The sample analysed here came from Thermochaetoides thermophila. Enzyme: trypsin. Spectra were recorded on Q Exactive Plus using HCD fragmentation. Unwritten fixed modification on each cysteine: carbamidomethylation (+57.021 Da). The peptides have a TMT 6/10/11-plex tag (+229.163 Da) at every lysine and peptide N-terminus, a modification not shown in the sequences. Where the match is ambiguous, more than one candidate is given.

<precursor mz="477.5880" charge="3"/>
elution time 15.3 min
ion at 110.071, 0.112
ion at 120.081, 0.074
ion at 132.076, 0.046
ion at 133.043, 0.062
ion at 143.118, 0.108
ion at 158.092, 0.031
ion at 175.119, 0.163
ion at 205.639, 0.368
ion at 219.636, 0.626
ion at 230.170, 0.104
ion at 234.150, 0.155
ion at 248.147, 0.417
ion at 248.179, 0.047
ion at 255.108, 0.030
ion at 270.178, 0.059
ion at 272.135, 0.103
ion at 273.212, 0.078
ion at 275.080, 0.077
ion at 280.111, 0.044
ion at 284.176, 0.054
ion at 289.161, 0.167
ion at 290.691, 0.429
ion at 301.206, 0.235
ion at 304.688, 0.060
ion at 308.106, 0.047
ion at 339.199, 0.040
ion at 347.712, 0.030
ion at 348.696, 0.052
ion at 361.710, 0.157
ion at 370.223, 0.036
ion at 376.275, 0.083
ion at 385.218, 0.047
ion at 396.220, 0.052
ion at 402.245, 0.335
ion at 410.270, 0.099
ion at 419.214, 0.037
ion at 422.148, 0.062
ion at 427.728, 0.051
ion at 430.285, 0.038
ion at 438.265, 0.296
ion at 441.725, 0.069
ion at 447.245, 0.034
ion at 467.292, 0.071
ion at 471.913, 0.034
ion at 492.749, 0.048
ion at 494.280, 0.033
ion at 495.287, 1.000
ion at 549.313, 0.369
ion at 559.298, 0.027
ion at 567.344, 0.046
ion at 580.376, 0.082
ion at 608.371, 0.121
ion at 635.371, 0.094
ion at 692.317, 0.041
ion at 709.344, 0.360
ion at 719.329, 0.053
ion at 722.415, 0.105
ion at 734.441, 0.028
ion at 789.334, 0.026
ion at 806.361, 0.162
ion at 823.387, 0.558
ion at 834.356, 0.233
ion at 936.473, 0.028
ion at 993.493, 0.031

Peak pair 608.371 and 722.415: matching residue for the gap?
Between the peaks lies a gap of 114.044, matching asparagine (N), for which the residue mass is 114.043.

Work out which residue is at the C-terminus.
It is arginine (R).

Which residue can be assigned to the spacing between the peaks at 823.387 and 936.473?
With a residue mass of 113.084, leucine or isoleucine (L/I) matches the gap of 113.086.

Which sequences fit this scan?
AHGINCFINR (very high)

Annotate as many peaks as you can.
110.071: imm. H, 120.081: imm. F, 133.043: imm. C(cam), 158.092: y1-NH3, 175.119: y1, 219.636: b2++, 230.170: cleaved tag, 248.147: b3++, 272.135: y2-NH3, 273.212: a1, 275.080: NC internal, 280.111: CF-CO internal, 289.161: y2, 301.206: b1, 304.688: b4++, 308.106: CF internal, 361.710: b5++, 385.218: y3-NH3, 402.245: y3, 410.270: a2, 422.148: NCF internal, 438.265: b2, 441.725: b6++, 467.292: a3, 471.913: parent-NH3+++, 495.287: b3, 549.313: y4, 580.376: a4, 608.371: b4, 692.317: y5-NH3, 709.344: y5, 722.415: b5, 806.361: y6-NH3, 823.387: y6, 936.473: y7, 993.493: y8

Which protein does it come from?
T-complex protein 1 subunit beta (CTHT_0000220, G0RXS5, Chaetomium thermophilum), residues 281 to 290.

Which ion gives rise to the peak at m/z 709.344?
The signal at m/z 709.344 is annotated y5: the last 5 residues (CFINR), charge 1+.

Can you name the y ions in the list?
y1, y2, y3, y4, y5, y6, y7 and y8.